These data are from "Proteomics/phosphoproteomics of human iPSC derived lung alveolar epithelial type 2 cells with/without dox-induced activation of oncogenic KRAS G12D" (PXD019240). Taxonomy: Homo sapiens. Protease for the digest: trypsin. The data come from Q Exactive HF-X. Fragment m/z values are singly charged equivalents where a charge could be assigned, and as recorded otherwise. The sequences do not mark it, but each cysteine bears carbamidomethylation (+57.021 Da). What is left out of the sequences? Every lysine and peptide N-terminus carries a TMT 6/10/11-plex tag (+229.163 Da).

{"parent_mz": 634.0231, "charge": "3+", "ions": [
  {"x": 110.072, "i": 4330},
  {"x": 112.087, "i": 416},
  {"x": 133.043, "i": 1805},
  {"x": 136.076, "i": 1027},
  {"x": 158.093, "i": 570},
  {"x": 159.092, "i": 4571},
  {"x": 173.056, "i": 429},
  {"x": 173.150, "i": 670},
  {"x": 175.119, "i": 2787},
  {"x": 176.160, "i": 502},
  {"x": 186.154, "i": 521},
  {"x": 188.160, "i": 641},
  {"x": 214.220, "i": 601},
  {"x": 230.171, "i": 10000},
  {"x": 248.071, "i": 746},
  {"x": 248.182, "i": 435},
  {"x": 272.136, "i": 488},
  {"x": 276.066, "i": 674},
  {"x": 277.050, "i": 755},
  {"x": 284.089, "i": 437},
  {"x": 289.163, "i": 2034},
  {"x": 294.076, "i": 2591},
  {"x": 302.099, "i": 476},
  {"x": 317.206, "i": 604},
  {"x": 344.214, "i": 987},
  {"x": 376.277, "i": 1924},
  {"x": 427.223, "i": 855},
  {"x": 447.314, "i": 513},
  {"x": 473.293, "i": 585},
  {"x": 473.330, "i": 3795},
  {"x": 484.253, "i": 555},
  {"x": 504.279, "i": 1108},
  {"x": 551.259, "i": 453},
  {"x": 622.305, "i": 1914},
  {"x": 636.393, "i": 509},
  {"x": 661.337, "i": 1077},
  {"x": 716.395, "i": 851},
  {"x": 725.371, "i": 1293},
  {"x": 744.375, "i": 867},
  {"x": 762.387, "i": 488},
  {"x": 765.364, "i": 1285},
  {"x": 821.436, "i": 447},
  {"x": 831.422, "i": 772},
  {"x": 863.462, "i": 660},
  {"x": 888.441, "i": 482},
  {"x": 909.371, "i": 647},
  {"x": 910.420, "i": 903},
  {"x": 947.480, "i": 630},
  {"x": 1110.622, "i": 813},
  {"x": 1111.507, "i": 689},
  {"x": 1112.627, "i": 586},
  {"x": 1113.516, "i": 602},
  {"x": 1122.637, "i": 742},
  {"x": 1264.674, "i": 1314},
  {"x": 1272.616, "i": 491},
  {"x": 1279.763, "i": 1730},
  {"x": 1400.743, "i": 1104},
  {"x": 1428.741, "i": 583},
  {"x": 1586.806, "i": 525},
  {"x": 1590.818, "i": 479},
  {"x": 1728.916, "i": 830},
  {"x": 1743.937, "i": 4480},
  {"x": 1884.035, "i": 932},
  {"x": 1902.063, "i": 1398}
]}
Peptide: NYDGKNNYPK (90%)
Modifications: only the fixed ones
Formula: C77[13C]12H137N18[15N]3O24
Theoretical neutral mass: 1899.0459 Da
Precursor mass error: +0.8 ppm
Intensity explained: 27%
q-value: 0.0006
Taxon: Homo sapiens
Neutral mass: 1899.047 Da
Residues the ladder does not order: Y2-D3, G4-N7
Assignments: imm Y at 136.076, intact tag at 230.171, b1 at 344.214, y1 at 376.277, y2 at 473.330, b3 at 622.305, y3 at 636.393, b7 at 1264.674